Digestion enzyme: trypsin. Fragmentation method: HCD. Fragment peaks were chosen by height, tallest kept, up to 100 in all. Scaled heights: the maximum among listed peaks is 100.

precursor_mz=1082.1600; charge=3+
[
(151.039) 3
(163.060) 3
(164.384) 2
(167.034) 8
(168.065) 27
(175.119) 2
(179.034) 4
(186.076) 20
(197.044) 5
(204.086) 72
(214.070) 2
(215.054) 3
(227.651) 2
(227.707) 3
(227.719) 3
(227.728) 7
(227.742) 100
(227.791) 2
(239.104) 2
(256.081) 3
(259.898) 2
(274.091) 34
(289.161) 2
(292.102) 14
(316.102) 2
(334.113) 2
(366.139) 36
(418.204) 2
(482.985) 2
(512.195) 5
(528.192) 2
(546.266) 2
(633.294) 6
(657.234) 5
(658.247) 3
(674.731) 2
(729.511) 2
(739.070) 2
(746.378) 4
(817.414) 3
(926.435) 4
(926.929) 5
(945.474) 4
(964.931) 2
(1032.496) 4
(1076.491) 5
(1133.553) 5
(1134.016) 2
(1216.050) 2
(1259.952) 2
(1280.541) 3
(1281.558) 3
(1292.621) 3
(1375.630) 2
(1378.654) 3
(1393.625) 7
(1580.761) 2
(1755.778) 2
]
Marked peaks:
mz,ion
175.12,y1
289.16,y3
418.20,y4
546.27,y5
633.29,y6
746.38,y7
817.41,y8
926.44,y20++
926.93,y20++ isotope
945.47,y10
1076.49,prec-NH3+++
1133.55,y12
1280.54,b13
1378.65,y15
1393.63,b14
Proposed sequence: QSGVANEGTDTGYLPASSMSSATSGAALSQEGGR (confidence 0.90)
Molecular formula: C130H210N40O55S
Monoisotopic mass: 3243.4586 Da
Explained intensity: 12%
Bond coverage: 12 of 33
Measured neutral mass: 3243.458 Da
Residues whose order the peaks leave open: Q1-Y13, P15-M19, S20-A22, T23-S24, G25-A26